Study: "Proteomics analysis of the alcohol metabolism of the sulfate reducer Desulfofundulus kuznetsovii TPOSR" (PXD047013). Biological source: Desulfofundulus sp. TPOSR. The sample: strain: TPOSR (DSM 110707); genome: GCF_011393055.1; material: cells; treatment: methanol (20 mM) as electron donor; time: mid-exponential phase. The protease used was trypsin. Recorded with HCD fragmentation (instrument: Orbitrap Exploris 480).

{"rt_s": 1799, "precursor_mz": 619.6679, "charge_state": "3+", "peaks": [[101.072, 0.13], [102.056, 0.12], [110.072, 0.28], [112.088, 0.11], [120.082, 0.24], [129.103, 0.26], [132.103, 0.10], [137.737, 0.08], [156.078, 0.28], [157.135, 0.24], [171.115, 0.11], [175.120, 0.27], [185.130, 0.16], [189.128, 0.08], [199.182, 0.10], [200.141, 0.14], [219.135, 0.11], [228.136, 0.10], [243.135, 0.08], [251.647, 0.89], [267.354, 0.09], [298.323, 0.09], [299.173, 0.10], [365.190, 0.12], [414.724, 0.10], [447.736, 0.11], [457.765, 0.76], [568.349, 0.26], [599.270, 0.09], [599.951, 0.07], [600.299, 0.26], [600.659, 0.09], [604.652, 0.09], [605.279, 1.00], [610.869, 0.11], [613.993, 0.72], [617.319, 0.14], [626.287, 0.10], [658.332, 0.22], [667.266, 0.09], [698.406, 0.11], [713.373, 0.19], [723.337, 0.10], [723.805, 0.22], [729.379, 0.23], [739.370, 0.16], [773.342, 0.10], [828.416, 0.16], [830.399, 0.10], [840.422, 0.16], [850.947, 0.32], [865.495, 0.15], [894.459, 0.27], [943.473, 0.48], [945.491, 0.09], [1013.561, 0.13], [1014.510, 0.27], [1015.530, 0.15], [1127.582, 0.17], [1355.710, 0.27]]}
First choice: RMLQEAVDALIDNGRR
Conf.: 0.99
Formula: C76H133N27O25S | Intensity explained: 52% | Backbone bonds with an ion: 10 of 15 | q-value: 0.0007 | Protein match: DNA-directed RNA polymerase subunit beta' (rpoC, A0A1M6LZ86) | Location: 286-301 | Residues the ladder does not order: M2-E5, N13-R15
Peak labels: imm(Q) 101.072; imm(E) 102.056; imm(R-NH3) 112.088; internal-AL-CO 157.135; internal-AV 171.115; y1+ 175.120; internal-AL 185.130; y4-NH3++ 243.135; y4++ 251.647; b6++ 365.190; b7++ 414.724; y8++ 457.765; y5-NH3+ 600.299; p-NH3+++ 613.993; y5+ 617.319; b5+ 658.332; y6-NH3+ 713.373; b6+ 729.379; y15++ 850.947; b8+ 943.473; b9+ 1014.510; b10+ 1127.582; b12+ 1355.710